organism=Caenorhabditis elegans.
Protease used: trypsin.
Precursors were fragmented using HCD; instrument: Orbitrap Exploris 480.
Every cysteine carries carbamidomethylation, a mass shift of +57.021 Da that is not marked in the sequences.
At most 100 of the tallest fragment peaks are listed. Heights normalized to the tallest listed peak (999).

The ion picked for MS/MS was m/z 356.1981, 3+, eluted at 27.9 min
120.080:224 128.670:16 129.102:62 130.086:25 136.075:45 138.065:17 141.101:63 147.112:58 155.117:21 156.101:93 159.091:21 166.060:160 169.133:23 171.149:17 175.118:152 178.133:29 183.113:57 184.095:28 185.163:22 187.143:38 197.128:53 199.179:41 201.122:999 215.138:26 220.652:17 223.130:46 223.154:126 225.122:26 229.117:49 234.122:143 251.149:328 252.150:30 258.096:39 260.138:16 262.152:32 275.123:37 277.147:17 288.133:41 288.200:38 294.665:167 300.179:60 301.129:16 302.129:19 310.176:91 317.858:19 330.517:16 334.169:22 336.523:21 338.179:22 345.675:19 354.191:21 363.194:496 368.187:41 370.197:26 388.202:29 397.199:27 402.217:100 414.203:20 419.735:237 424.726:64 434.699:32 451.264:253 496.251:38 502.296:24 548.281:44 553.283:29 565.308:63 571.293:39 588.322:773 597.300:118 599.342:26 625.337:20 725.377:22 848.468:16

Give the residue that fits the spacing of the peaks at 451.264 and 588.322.
The spacing comes out at 137.058. That corresponds to histidine (H), residue mass 137.059.

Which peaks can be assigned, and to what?
136.075	immonium Y
175.118	y1
201.122	a2
223.154	internal LH-CO
229.117	b2
251.149	internal LH
275.123	internal HH
288.200	y2
294.665	y4 2+
301.129	internal HY
363.194	y5 2+
419.735	y6 2+
451.264	y3
571.293	y4-NH3
588.322	y4
725.377	y5

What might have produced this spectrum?
1. DILHHYIR [0.99]

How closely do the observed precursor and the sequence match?
Against the calculated m/z of 356.1979, the error is +0.5 ppm.